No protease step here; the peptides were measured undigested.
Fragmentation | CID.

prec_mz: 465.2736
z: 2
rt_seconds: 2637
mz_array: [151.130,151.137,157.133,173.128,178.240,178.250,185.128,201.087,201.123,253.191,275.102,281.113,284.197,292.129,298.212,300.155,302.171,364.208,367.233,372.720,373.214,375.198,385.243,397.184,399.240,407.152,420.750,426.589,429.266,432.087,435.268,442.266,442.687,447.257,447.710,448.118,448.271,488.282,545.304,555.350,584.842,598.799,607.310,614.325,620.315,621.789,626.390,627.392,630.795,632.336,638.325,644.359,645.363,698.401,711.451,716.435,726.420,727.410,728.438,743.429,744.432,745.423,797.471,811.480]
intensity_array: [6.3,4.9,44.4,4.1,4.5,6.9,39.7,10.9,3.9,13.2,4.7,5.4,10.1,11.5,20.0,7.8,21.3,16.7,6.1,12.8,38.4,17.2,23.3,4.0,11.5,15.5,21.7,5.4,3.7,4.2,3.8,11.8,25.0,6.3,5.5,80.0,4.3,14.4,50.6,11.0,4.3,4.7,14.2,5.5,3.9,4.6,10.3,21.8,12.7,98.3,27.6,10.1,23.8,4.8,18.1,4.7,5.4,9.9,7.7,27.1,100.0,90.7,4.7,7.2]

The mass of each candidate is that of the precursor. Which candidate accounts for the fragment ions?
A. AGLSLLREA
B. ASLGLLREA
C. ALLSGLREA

ALLSGLREA, listed as C.

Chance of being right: 99%
Fragment assignments: {"a2": 157.133, "internal LS-CO": 173.128, "b2": 185.128, "y2-H2O": 201.087, "internal LS": 201.123, "b3": 298.212, "y7-H2O++": 364.208, "b4-H2O": 367.233, "y7++": 373.214, "y3": 375.198, "b4": 385.243, "b8++": 420.750, "b5": 442.266, "y4": 488.282, "y5": 545.304, "b6": 555.350, "y6-H2O": 614.325, "y6": 632.336, "b7": 711.451, "y7-H2O": 727.410, "y7": 745.423}
Looks chimeric with: AIVDKVPSV, charge 2, m/z 464.28; its peaks: b3 284.197, y3 302.171, b6 626.390, y6 644.359, y7 743.429